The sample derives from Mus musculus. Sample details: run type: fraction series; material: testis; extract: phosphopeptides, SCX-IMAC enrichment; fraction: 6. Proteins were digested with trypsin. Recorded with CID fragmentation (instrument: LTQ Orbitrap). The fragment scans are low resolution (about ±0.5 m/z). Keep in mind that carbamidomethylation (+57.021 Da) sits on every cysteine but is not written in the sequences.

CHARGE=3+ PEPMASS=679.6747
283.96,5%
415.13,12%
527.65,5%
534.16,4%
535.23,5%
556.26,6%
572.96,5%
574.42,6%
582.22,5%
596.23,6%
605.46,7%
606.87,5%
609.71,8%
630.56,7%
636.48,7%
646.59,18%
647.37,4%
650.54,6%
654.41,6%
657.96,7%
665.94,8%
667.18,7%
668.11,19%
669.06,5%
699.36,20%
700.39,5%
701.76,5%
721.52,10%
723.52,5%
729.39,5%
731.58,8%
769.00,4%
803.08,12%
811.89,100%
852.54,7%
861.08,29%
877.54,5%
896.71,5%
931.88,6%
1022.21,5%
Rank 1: ALVMPPNSQTDPTEPVGGAR - 90%
Modifications: none
Formula: C86H141N25O30S
Mass error: +1.3 ppm
Share of listed intensity explained: 42%
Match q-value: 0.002
From protein: Retrotransposon-derived protein PEG10 (Peg10, Q7TN75)
Protein positions: 310-329
Observed mass: 2036.002 Da
Assignments: y6 556.26, y13^2+ 657.96, y16^2+ 811.89, y17^2+ 877.54, b4 415.13, b7 723.52, b19^2+ 931.88, y16-H2O^2+ 803.08, b13-H2O^2+ or y7-NH3 668.11